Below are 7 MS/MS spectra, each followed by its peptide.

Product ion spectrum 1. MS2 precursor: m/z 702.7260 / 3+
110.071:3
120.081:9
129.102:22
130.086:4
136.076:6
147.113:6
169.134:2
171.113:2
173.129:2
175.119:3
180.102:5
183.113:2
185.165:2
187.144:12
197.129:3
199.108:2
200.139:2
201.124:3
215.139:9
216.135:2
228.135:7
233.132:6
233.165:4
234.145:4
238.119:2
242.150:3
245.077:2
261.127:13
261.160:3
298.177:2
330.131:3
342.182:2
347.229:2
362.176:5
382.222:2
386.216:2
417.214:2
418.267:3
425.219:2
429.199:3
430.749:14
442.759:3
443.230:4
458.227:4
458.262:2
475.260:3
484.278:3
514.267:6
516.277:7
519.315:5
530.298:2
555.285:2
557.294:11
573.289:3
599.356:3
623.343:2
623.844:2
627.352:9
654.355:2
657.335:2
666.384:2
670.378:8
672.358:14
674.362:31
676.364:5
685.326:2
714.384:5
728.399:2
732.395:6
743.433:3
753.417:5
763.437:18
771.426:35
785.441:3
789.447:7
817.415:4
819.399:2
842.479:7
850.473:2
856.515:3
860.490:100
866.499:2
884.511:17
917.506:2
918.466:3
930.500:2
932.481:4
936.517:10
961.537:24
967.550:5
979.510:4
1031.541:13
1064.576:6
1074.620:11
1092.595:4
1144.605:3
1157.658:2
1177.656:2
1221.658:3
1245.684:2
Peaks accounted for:
y1: 147.113
y2: 234.145
y3: 347.229
y4: 418.267
y5: 519.315
y6: 666.384
y7: 763.437
y7^2: 382.222
y8: 860.490
y8^2: 430.749
y9: 961.537
y10: 1074.620
y11: 1221.658
b2: 215.139
b4: 458.262
b5: 573.289
b6: 672.358
b7: 771.426
b7^2: 386.216
b8: 884.511
b8^2: 442.759
b9: 1031.541
b9^2: 516.277
b11: 1245.684
b11^2: 623.343
b17^2: 936.517
y1-H2O: 129.102
y1-NH3: 130.086
y2-H2O: 216.135
y4-NH3^2: 201.124
y8-H2O: 842.479
y11-CH4SO: 1157.658
b2-H2O: 197.129
b7-H2O: 753.417
b8-H2O: 866.499
b9-CH4SO: 967.550
a2: 187.144
a7: 743.433
a8: 856.515
int TP-CO: 171.113
int TP: 199.108
int IM(ox)-CO: 233.132
int IM(ox): 261.127
int DDV: 330.131
int PPF: 342.182
int M(ox)IT: 362.176
int PFTA: 417.214
int DDVV: 429.199
int TPPF: 443.230
int KDDV: 458.227
int IM(ox)IT: 475.260
int PPFTA: 514.267
int PFTAL: 530.298
int PPFTAL: 627.352
imm F: 120.081
b11^2 M+1: 623.844
Best match: TLKDDVVIM(ox)ITPPFTALSK with an M+1 precursor
Confidence: confident
PTMs: oxidation on M9
Chemical formula: C96H161N21O29S
Theoretical neutral mass: 2104.1490 Da
Order not shown by the fragments: T1-L2, K3-D4

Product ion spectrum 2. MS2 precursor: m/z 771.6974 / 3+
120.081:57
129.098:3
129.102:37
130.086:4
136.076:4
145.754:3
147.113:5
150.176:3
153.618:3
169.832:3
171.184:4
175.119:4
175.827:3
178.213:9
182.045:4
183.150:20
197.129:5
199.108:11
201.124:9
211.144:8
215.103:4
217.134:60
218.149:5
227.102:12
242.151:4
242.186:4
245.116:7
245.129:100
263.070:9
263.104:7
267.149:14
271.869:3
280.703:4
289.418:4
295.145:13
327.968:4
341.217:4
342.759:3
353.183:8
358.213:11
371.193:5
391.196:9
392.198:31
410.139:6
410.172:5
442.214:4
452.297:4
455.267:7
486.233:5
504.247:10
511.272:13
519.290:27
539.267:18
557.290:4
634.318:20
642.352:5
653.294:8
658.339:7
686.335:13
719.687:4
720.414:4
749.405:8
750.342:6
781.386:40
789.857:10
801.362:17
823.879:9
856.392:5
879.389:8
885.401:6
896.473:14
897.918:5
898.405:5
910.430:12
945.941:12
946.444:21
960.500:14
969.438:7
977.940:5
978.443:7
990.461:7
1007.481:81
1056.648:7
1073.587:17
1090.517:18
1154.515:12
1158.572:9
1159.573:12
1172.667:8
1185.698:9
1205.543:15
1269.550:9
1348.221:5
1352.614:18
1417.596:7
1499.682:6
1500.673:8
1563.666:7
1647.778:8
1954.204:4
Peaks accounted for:
y1: 147.113
y4: 519.290
y5: 634.318
y6: 781.386
y6^2: 391.196
y7: 910.430
y8: 1007.481
y8^2: 504.247
y9: 1154.515
y10: 1269.550
y15^2: 977.940
b2: 245.129
b3: 358.213
b4: 455.267
b6: 749.405
b7: 896.473
b9: 1158.572
y1-H2O: 129.102
y1-NH3: 130.086
y8-NH3: 990.461
y9-CH4SO: 1090.517
y10-CH4SO: 1205.543
y11-CH4SO: 1352.614
y12-CH4SO: 1499.682
y15-CH4SO^2: 945.941
a2: 217.134
int PI-CO: 183.150
int PE-CO: 199.108
int PI: 211.144
int PE: 227.102
int DM(ox): 263.070
int FD: 263.104
int FF-CO: 267.149
int FF: 295.145
int PFF: 392.198
int FDM(ox): 410.139
int FFD: 410.172
int FFF: 442.214
int PFFF: 539.267
int PFFFF: 686.335
int PFFFFD: 801.362
imm F: 120.081
y15-CH4SO^2 M+1: 946.444
y15^2 M+1: 978.443
b9 M+1: 1159.573
y12-CH4SO M+1: 1500.673
Best match: FPIPFFFFDM(ox)PEFDSERK with an M+1 precursor
Confidence: confident
PTMs: oxidation on M10
Chemical formula: C113H150N22O29S
Theoretical neutral mass: 2311.0660 Da
Order not shown by the fragments: F1-P2, S15-R17

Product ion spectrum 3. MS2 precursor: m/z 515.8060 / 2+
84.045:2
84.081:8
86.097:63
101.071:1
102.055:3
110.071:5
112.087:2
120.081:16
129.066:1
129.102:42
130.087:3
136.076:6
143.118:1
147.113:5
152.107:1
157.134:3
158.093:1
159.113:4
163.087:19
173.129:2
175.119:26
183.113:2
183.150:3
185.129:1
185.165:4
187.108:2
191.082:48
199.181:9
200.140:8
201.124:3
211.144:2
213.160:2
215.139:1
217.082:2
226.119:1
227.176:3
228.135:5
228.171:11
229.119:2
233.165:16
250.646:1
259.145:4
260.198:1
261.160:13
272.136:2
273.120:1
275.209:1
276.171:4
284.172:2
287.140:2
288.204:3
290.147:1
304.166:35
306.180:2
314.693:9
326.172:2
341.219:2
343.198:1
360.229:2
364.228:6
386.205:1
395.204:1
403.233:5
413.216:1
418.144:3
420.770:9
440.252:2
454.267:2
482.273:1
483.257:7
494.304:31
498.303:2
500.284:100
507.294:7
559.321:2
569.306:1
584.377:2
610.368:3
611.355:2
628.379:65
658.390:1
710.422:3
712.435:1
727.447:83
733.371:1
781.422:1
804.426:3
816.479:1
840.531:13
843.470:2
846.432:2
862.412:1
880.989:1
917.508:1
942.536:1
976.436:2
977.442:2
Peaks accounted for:
y1: 175.119
y2: 290.147
y3: 403.233
y4: 500.284
y4^2: 250.646
y5: 628.379
y5^2: 314.693
y6: 727.447
y6^2: 364.228
y7: 840.531
y7^2: 420.770
y1-NH3: 158.093
y2-H2O: 272.136
y2-NH3: 273.120
y3-NH3: 386.205
y4-H2O: 482.273
y4-NH3: 483.257
y5-NH3: 611.355
y5-NH3^2: 306.180
y6-NH3: 710.422
int PL-CO: 183.150
int IV-CO: 185.165
int LD-CO: 201.124
int PL: 211.144
int IV: 213.160
int VK: 228.171
int LD: 229.119
int PLD: 326.172
int KPLD: 454.267
imm K-NH3: 84.081
imm L/I: 86.097
imm R-NH3: 112.087
imm F: 120.081
Best match: (ac)-FIVKPLDR with an M+1 precursor
Confidence: probable
PTMs: acetylation on the N-terminus
Chemical formula: C49H80N12O12
Theoretical neutral mass: 1028.6019 Da
Order not shown by the fragments: none

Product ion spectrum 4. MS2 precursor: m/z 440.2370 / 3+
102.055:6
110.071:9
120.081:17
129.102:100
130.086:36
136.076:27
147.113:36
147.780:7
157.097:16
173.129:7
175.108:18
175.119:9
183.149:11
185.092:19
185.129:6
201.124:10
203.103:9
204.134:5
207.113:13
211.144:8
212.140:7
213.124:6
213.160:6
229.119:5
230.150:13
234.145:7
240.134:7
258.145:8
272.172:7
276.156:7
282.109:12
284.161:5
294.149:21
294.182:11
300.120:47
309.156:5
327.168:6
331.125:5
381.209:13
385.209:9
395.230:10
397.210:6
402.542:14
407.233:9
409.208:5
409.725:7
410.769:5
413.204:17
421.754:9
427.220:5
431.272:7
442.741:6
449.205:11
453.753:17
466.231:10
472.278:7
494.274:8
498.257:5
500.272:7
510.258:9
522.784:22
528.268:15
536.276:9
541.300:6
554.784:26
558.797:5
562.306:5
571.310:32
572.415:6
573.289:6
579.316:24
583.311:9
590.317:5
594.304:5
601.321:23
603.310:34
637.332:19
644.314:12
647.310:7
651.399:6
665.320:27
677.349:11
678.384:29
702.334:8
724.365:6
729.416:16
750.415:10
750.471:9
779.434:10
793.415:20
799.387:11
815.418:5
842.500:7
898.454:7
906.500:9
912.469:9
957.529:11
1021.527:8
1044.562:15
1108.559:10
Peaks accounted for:
y1: 147.113
y2: 294.149
y3: 407.233
y4: 536.276
y5: 665.320
y6: 793.415
y6^2: 397.210
y7: 906.500
y7^2: 453.753
y8: 1021.527
y9: 1108.559
y9^2: 554.784
y10^2: 603.310
y10^3: 402.542
b2: 211.144
b4: 413.204
b8: 912.469
y1-H2O: 129.102
y1-NH3: 130.086
y2-CH4SO: 230.150
y4-CH4SO: 472.278
y5-CH4SO: 601.321
y5-H2O: 647.310
y6-CH4SO: 729.416
y7-CH4SO: 842.500
y7-CH4SO^2: 421.754
y8-CH4SO: 957.529
y9-CH4SO: 1044.562
y9-CH4SO^2: 522.784
y10-CH4SO^2: 571.310
y10-H2O^2: 594.304
a2: 183.149
a4: 385.209
int PSD-H2O: 282.109
int PSD: 300.120
int LKEE: 500.272
int PSDLK: 541.300
imm E: 102.055
Best match: LPSDLKEEIM(ox)K
Confidence: confident
PTMs: oxidation on M10
Chemical formula: C57H99N13O20S
Theoretical neutral mass: 1317.6850 Da
Order not shown by the fragments: none

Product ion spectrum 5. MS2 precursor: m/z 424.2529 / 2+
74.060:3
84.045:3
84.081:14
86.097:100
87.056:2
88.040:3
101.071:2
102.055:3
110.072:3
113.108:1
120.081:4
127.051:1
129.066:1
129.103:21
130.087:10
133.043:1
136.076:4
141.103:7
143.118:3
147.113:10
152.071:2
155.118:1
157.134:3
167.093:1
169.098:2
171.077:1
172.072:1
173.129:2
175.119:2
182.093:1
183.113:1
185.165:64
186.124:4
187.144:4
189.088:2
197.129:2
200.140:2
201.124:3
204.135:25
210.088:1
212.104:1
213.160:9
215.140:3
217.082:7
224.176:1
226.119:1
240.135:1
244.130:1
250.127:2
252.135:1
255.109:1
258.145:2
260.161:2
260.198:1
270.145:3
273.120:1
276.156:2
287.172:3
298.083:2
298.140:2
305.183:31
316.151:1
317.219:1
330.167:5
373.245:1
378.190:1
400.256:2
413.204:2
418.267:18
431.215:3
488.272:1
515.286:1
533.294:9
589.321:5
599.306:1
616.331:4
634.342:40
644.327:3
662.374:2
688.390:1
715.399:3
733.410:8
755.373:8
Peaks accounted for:
y1: 147.113
y2: 204.135
y3: 317.219
y4: 418.267
y5: 533.294
y6: 634.342
b2: 213.160
y1-H2O: 129.103
y1-NH3: 130.087
y2-H2O: 186.124
y4-H2O: 400.256
y4-NH3^2: 201.124
y5-H2O: 515.286
y5-H2O^2: 258.145
y6-H2O: 616.331
a2: 185.165
int LT-CO: 187.144
int TN(deam)-CO: 189.088
int LT-H2O: 197.129
int LT: 215.140
int TN(deam): 217.082
int LTN(deam): 330.167
int LTN(deam)T: 431.215
imm T: 74.060
imm K-NH3: 84.081
imm L/I: 86.097
Best match: VLTN(deam)TLGK with an M+1 precursor
Confidence: confident
PTMs: deamidation on N4
Chemical formula: C37H67N9O13
Theoretical neutral mass: 845.4858 Da
Order not shown by the fragments: V1-L2

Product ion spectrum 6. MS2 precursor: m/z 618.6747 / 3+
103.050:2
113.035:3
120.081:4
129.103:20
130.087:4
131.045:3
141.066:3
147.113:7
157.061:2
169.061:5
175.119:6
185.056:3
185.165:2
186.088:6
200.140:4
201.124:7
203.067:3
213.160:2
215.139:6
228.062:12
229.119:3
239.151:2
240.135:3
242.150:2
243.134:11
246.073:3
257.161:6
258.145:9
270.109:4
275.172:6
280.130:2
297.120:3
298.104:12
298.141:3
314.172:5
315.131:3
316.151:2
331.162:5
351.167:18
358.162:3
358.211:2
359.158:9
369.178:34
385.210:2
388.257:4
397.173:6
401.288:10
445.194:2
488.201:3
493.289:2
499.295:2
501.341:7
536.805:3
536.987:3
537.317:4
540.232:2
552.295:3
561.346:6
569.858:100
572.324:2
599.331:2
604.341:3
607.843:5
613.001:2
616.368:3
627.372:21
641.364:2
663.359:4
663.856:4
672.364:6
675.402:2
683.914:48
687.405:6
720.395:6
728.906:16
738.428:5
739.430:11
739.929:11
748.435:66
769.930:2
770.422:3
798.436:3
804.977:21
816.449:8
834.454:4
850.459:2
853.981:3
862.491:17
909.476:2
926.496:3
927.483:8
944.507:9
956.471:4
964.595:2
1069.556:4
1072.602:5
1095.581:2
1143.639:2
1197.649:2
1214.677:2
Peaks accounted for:
y1: 175.119
y3: 401.288
y9^2: 569.858
y10^2: 627.372
y11^2: 683.914
y12^2: 748.435
y12^3: 499.295
y13^2: 804.977
y13^3: 536.987
y14^2: 862.491
b3: 358.162
y9-NH3^2: 561.346
y11-NH3^2: 675.402
y12-H2O^2: 739.430
y12-NH3^2: 739.929
y14-NH3^2: 853.981
int DL-CO: 201.124
int LE-CO: 215.139
int DL: 229.119
int LE: 243.134
int PIKRQD: 738.428
y13^3 M+1: 537.317
Best match: (ac)-SDLELDPIKRQDILR with an M+1 precursor
Confidence: confident
PTMs: acetylation on the N-terminus
Chemical formula: C80H137N23O27
Theoretical neutral mass: 1852.0054 Da
Order not shown by the fragments: P7-D12

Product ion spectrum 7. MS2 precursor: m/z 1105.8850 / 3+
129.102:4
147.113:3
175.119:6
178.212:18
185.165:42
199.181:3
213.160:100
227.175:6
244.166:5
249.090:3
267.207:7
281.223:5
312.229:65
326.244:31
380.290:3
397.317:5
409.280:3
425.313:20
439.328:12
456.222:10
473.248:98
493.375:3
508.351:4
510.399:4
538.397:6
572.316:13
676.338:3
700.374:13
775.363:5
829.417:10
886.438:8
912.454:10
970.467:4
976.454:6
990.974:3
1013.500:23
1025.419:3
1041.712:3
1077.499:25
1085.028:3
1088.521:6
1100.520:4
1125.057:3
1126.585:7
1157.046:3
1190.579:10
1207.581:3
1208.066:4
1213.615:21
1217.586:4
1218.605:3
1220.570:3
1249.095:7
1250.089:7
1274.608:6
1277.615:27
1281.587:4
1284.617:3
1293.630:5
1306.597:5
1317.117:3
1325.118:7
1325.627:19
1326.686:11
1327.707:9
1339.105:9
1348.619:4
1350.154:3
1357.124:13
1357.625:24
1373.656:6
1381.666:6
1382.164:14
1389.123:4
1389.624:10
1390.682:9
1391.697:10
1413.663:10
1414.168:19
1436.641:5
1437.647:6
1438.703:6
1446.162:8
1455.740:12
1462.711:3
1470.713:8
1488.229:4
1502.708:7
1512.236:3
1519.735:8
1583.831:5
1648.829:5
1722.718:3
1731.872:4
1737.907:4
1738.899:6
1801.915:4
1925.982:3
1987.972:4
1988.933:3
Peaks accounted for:
y1: 175.119
y4: 473.248
y5: 572.316
y6: 700.374
y7: 829.417
y8: 976.454
y9: 1077.499
y10: 1190.579
y11: 1277.615
y13: 1519.735
y17^2: 990.974
y21^2: 1208.066
y22^2: 1281.587
y23^2: 1339.105
y24^2: 1389.624
y25^2: 1446.162
y26^2: 1502.708
b2: 213.160
b3: 312.229
b4: 425.313
b5: 538.397
b26^2: 1470.713
y4-NH3: 456.222
y8-CH4SO: 912.454
y9-CH4SO: 1013.500
y10-CH4SO: 1126.585
y11-CH4SO: 1213.615
y12-CH4SO: 1326.686
y13-CH4SO: 1455.740
y14-CH4SO: 1583.831
y16-CH4SO: 1801.915
y18-CH4SO: 1987.972
y24-CH4SO^2: 1357.625
y25-CH4SO^2: 1414.168
y25-NH3^2: 1437.647
a2: 185.165
a4: 397.317
a5: 510.399
int LL-CO: 199.181
int LL: 227.175
int M(ox)T: 249.090
int LVL: 326.244
int LVLL: 439.328
y12-CH4SO M+1: 1327.707
Best match: VLVLLTDM(ox)TN(deam)FADAM(ox)KEISITM(ox)EQVPSNR
Confidence: probable
PTMs: oxidation on M8, deamidation on N10, oxidation on M15 and oxidation on M22
Chemical formula: C141H235N35O50S3
Theoretical neutral mass: 3314.6084 Da
Order not shown by the fragments: V1-L2, T9-A12, D13-K16, E17-I18, S27-N28

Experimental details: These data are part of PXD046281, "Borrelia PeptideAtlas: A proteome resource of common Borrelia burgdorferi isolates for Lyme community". Derived from Borreliella burgdorferi. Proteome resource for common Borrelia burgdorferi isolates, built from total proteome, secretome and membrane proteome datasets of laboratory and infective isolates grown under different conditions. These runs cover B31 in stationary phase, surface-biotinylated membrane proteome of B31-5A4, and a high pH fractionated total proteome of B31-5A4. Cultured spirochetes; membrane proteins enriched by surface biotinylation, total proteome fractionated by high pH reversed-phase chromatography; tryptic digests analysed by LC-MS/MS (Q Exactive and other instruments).